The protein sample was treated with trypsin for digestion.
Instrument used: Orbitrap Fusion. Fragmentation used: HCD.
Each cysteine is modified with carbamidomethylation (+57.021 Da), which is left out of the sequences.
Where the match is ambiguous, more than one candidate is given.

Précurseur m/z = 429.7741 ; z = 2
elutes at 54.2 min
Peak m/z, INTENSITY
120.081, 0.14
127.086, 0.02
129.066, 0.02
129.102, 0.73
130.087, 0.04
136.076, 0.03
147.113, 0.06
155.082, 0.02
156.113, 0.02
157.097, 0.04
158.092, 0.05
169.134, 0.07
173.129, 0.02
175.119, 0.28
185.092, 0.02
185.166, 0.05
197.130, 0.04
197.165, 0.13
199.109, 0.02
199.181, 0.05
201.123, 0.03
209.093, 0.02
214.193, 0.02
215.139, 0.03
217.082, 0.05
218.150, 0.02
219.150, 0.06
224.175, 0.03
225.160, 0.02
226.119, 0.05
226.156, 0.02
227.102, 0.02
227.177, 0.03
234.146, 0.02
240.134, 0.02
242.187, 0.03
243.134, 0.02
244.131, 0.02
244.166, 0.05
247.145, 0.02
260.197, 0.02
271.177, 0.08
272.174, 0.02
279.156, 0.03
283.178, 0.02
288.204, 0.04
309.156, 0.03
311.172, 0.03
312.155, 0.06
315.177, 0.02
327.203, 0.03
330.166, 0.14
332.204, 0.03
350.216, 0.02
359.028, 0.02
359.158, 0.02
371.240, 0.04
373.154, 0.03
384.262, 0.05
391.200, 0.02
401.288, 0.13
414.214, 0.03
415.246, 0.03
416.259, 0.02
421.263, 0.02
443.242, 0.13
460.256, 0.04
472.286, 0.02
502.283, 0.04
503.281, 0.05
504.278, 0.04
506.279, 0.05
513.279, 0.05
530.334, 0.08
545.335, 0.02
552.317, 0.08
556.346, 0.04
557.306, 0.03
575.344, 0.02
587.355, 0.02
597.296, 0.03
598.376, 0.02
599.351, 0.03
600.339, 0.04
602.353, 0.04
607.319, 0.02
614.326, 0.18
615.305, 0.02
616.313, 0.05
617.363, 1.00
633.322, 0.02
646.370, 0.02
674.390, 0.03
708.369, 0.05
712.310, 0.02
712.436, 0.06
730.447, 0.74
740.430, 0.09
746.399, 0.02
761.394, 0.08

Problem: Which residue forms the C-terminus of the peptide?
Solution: Arginine (R).

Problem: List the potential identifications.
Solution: KLSELLR 0.90

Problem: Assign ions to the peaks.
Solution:
175.119 y1 +R
288.204 y2 +L
401.288 y3 +L
530.334 y4 +E
617.363 y5 +S
730.447 y6 +L
242.187 b2 +KL
158.092 y1-NH3
271.177 y2-NH3
384.262 y3-NH3
599.351 y5-H2O
600.339 y5-NH3
712.436 y6-H2O
224.175 b2-H2O
225.160 b2-NH3
214.193 a2
421.263 parent-NH3++
173.129 int(LS-CO)
199.181 int(LL-CO)
201.123 int(LS)
215.139 int(EL-CO)
217.082 int(SE)
227.177 int(LL)
243.134 int(EL)
312.155 int(LSE-H2O)
330.166 int(LSE)